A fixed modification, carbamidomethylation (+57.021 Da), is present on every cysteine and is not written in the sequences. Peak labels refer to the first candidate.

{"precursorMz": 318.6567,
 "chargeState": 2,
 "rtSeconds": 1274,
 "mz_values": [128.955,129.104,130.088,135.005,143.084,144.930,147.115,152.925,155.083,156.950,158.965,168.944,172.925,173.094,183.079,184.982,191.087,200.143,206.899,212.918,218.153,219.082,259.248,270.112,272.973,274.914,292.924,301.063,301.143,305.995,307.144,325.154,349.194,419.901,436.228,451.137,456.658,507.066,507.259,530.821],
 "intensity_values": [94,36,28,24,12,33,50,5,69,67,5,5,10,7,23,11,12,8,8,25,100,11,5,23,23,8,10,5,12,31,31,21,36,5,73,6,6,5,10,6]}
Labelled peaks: y1 147.115, y2 218.153, y3 349.194, y4 436.228, y1-H2O 129.104, y1-NH3 130.088, y2-H2O 200.143, b2-H2O 183.079, b3-H2O 270.112, a2 173.094
Proposed sequence: EASMAK
Conf.: 99%
Calculated monoisotopic mass: 635.2949 Da; Bond coverage: 4 of 5; Protein: Short/branched chain specific acyl-CoA dehydrogenase, mitochondrial (ACADSB, P45954); Residues: 366-371; Neutral mass: 635.299 Da

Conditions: The sample was sourced from Homo sapiens. For digestion, trypsin was used. Fragmentation was done with HCD.